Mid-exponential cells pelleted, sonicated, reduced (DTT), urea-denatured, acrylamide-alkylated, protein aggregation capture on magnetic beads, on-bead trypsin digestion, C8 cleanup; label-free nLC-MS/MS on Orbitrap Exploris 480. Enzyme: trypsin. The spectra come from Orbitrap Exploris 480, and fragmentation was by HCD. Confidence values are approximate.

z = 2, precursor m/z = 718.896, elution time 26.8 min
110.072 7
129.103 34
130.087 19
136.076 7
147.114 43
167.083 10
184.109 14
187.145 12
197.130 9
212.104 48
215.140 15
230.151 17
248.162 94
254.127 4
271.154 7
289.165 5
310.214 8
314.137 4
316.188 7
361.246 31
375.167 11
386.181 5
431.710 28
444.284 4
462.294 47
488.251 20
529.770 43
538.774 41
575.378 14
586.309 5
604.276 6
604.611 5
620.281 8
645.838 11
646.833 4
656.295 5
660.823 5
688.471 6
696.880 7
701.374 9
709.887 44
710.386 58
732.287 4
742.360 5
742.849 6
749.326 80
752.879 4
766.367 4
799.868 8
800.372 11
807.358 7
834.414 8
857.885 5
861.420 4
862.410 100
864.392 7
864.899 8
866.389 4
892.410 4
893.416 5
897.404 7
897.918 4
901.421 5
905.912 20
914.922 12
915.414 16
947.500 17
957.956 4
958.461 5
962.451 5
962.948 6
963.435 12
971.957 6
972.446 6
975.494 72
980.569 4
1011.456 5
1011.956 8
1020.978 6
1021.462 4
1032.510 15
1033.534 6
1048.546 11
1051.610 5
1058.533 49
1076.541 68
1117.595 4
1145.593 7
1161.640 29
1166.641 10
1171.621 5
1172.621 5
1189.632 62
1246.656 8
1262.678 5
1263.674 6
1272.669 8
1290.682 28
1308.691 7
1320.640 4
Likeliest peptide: NRDAYEIITLTK (prob. 99%)
Calculated mass: 1435.7671 Da; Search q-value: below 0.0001; Source protein: Acetylornithine aminotransferase (argD, A0A4P6HPV3); Residues: 127-138; Neutral mass: 1435.777 Da; Order taken from the database: N1-R2
Ions assigned: 129.103 is y1-H2O+, 130.087 is y1-NH3+, 136.076 is imm(Y), 147.114 is y1+, 187.145 is IT-CO internal, 197.130 is IT-H2O internal, 215.140 is IT internal, 230.151 is y2-H2O+, 248.162 is y2+, 254.127 is b2-NH3+, 271.154 is b2+, 316.188 is TLT internal, 361.246 is y3+, 375.167 is b6++, 386.181 is b3+, 431.710 is b7++, 444.284 is y4-H2O+, 462.294 is y4+, 488.251 is b8++, 529.770 is b9-H2O++, 538.774 is b9++, 575.378 is y5+, 586.309 is b10-H2O++, 620.281 is b5+, 645.838 is b11++, 688.471 is y6+, 709.887 is prec-H2O++, 710.386 is prec-NH3++, 732.287 is b6-NH3+, 749.326 is b6+, 834.414 is a7+, 862.410 is b7+, 947.500 is a8+, 958.461 is b8-NH3+, 975.494 is b8+, 980.569 is y8+, 1048.546 is a9+, 1051.610 is y9+, 1058.533 is b9-H2O+, 1076.541 is b9+, 1161.640 is a10+, 1166.641 is y10+, 1171.621 is b10-H2O+, 1172.621 is b10-H2O+ M+1, 1189.632 is b10+, 1262.678 is a11+, 1263.674 is a11+ M+1, 1272.669 is b11-H2O+, 1290.682 is b11+